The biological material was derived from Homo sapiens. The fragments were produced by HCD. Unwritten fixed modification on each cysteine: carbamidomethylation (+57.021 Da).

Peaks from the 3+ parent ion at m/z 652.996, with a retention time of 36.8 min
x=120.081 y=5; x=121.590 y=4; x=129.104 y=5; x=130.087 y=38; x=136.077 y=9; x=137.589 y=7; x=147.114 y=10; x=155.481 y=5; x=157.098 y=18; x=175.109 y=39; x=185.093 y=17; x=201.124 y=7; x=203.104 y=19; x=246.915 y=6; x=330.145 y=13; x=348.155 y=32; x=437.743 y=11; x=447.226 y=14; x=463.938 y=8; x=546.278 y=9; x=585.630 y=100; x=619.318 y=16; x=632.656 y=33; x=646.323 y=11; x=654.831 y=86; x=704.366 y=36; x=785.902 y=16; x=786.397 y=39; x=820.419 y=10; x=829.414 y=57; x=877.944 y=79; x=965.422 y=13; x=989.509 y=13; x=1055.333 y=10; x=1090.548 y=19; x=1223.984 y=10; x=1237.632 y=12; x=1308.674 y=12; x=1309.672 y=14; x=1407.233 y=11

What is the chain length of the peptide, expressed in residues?
A total of 18 residues.

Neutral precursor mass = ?
1955.966 Da, from (m/z − 1.00728) × 3.

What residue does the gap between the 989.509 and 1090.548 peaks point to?
A residue mass of 101.048, that of threonine (T), matches the observed gap of 101.039.

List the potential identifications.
{"TTPSYVAFTDTERLIGDA": "90%"}

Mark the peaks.
585.630 = y16+++; 654.831 = y12++; 877.944 = y16++; 829.414 = y15++; 175.109 = a2; 704.366 = y13++; 1090.548 = y10; 203.104 = b2; 185.093 = b2-H2O; 785.902 = y14++; 619.318 = y11++; 447.226 = internal PSYV; 1309.672 = y12 iso1; 989.509 = y9; 1308.674 = y12; 1237.632 = y11; 646.323 = y12-NH3++; 437.743 = y8++; 820.419 = y15-H2O++; 136.077 = Imm-Y; 120.081 = Imm-F